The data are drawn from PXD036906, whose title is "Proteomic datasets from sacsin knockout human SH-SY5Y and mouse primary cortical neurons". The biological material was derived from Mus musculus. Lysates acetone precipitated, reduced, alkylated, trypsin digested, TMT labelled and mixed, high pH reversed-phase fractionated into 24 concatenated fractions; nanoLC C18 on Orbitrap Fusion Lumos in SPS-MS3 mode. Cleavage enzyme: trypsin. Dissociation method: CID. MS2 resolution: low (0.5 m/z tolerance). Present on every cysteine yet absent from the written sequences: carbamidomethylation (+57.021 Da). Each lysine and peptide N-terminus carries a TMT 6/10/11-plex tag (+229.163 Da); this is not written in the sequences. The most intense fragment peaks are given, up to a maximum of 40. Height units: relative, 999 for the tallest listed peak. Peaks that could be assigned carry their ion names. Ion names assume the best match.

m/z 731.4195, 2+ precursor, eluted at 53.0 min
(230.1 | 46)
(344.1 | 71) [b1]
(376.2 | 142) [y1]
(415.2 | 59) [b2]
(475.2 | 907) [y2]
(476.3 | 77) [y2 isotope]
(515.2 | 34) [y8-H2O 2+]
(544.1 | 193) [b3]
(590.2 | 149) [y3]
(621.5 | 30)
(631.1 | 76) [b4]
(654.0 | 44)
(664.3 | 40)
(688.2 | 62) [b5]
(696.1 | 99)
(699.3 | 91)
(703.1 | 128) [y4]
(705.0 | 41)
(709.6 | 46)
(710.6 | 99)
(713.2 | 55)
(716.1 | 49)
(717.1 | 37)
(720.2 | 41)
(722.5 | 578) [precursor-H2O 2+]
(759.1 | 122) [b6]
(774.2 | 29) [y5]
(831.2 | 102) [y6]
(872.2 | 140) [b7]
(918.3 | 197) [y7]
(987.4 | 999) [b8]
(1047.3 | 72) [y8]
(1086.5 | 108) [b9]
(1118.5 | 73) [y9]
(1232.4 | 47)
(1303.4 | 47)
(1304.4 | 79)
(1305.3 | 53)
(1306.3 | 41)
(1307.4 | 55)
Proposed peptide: NAESGAIDVK (firm)
PTMs: only the fixed ones
Molecular formula: C57[13C]8H110N14[15N]2O21
Monoisotopic mass: 1460.8241 Da
Error: +0.3 ppm
Share of listed intensity explained: 81%
Cleavages seen: 9 of 9
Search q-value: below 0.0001
Protein match: Guanine nucleotide exchange factor C9orf72 homolog (C9orf72, Q6DFW0)
Species: Mus musculus
Measured neutral mass: 1460.824 Da